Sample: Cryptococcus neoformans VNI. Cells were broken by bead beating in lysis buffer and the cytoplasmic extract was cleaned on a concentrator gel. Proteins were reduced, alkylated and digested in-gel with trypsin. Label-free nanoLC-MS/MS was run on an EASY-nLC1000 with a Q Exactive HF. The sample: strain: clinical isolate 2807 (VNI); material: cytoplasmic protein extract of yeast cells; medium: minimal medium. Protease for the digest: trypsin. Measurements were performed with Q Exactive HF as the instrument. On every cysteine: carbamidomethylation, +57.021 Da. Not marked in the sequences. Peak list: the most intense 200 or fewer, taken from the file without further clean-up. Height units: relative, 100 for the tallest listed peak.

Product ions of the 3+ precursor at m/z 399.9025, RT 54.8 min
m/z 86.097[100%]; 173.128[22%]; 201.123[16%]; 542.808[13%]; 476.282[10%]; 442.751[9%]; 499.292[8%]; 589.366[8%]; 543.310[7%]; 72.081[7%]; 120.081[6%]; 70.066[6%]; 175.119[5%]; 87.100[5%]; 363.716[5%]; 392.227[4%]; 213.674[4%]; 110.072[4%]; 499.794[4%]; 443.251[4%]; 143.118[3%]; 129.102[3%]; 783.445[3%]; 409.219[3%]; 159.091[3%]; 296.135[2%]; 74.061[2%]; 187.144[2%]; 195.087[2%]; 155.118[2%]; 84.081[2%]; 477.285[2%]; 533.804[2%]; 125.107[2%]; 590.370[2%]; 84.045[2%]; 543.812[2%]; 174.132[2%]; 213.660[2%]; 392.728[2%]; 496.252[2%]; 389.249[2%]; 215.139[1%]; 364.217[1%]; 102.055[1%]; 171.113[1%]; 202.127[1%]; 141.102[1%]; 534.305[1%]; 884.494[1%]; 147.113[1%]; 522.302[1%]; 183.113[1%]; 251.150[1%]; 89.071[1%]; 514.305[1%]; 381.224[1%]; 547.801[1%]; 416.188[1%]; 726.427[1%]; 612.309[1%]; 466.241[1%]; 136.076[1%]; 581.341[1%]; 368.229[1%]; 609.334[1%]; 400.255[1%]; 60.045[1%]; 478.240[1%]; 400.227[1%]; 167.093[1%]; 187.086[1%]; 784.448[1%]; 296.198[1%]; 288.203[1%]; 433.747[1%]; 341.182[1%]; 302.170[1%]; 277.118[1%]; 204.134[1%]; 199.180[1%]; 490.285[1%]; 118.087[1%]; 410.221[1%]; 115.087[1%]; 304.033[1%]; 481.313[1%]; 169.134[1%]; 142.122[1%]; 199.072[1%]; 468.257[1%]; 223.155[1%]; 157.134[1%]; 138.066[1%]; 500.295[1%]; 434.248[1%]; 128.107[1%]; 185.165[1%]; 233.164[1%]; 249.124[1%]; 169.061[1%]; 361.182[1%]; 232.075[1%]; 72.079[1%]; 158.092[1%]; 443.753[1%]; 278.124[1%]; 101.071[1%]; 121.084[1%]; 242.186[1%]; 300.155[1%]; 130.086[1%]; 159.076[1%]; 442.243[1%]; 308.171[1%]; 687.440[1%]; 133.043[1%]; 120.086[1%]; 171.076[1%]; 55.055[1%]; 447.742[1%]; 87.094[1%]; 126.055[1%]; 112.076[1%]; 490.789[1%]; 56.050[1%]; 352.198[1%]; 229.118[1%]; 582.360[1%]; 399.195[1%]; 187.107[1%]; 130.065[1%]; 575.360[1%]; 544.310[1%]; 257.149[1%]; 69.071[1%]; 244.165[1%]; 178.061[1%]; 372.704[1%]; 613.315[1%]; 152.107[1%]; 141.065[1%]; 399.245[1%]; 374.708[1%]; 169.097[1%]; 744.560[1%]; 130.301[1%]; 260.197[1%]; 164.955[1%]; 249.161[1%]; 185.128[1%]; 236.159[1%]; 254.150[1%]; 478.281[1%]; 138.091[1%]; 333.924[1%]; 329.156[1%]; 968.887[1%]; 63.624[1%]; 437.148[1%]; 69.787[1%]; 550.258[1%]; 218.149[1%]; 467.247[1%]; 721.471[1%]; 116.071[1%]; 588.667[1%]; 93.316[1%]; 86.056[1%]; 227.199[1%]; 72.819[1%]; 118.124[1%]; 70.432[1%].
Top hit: LSLTGHISTIR
Probability correct: 99%
Modifications: none; Formula: C52H92N16O16; Precursor mass error: -1.7 ppm; Intensity explained: 73%; Bonds covered: 10 of 10; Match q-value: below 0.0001; Protein: Pre-mRNA-splicing factor PRP46 (CNAG_03271, J9VPV6); Species: Cryptococcus neoformans; Neutral mass: 1196.686 Da
Assignments:
60.05	S immonium
74.06	T immonium
86.10	L/I immonium
87.10	L/I immonium 13C
110.07	H immonium
141.07	TG-18 internal
158.09	y1-17
159.08	TG internal
167.09	GH-28 internal
173.13	a2
174.13	a2 13C
175.12	y1
183.11	b2-18
187.14	LT-28 internal
195.09	GH internal
201.12	b2
202.13	b2 13C
215.14	LT internal
223.16	HI-28 internal
251.15	HI internal
278.12	TGH-18 internal
288.20	y2
296.14	TGH internal
296.20	b3-18
302.17	SLT internal
308.17	GHI internal
363.72	y6^2+
364.22	y6^2+ 13C
389.25	y3
392.23	y7^2+
392.73	y7^2+ 13C
409.22	LTGH internal
410.22	LTGH internal 13C
433.75	y8-18^2+
434.25	y8-18^2+ 13C
442.75	y8^2+
443.25	y8^2+ 13C
443.75	y8^2+ 13C2
476.28	y4
477.29	y4 13C
490.29	y9-18^2+
490.79	y9-18^2+ 13C
499.29	y9^2+
499.79	y9^2+ 13C
500.30	y9^2+ 13C2
533.80	y10-18^2+
534.31	y10-18^2+ 13C
542.81	y10^2+
543.31	y10^2+ 13C
543.81	y10^2+ 13C2
544.31	y10^2+ 13C3
581.34	a6
589.37	y5
590.37	y5 13C
609.33	b6
726.43	y6
783.45	y7
784.45	y7 13C
884.49	y8